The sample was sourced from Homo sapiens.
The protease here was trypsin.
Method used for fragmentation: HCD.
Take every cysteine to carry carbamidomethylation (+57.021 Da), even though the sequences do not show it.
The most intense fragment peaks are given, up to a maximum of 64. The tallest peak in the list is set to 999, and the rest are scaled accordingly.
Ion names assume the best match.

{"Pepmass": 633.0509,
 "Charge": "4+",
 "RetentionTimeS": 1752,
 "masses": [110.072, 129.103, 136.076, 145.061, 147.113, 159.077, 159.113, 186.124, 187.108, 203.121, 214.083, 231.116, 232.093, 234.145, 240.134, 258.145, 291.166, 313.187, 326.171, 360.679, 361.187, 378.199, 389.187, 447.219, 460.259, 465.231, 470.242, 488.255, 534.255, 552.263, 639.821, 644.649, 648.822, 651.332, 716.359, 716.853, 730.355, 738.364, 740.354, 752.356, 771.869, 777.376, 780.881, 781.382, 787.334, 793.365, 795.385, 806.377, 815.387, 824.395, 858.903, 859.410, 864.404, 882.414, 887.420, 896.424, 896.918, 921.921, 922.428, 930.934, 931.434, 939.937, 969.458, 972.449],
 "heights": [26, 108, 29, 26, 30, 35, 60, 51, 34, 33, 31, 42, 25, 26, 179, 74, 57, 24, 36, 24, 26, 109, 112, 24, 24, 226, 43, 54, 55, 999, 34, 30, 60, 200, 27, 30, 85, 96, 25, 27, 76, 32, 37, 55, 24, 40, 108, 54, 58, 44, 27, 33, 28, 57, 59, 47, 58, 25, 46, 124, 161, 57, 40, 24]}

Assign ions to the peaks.
147.11 (y1) | 234.15 (y2) | 291.17 (y3) | 378.20 (y4) | 465.23 (y5) | 552.26 (y6) | 651.33 (y7) | 326.17 (y7++) | 738.36 (y8) | 795.39 (y9) | 882.41 (y10) | 969.46 (y11) | 793.37 (y16++) | 159.08 (b2) | 258.15 (b3) | 389.19 (b4) | 488.26 (b5) | 361.19 (b11+++) | 648.82 (b13++) | 730.36 (b14++) | 780.88 (b15++) | 824.40 (b16++) | 896.42 (b18++) | 939.94 (b19++) | 129.10 (y1-H2O) | 447.22 (y5-H2O) | 534.26 (y6-H2O) | 360.68 (y8-H2O++) | 777.38 (y9-H2O) | 864.40 (y10-H2O) | 240.13 (b3-H2O) | 470.24 (b5-H2O) | 639.82 (b13-H2O++) | 771.87 (b15-H2O++) | 815.39 (b16-H2O++) | 858.90 (b17-H2O++) | 887.42 (b18-H2O++) | 930.93 (b19-H2O++) | 460.26 (a5) | 145.06 (SG internal) | 159.11 (SV-CO internal) | 186.12 (GK internal) | 187.11 (SV internal) | 203.12 (VM-CO internal) | 214.08 (SSG-H2O internal) | 231.12 (VM internal) | 232.09 (SSG internal) | 313.19 (KPS internal) | 110.07 (imm H) | 136.08 (imm Y) | 781.38 (b15++ isotope) | 859.41 (b17-H2O++ isotope) | 896.92 (b18++ isotope) | 931.43 (b19-H2O++ isotope)

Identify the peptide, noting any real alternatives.
GTVMVGKPSSHSQYTSSGSVSSSGSK
Match probability: 99%
Other possibilities: nothing close

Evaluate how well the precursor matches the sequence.
theoretical_mz=633.0526; error=-2.7 ppm.

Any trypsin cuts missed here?
No missed cleavages.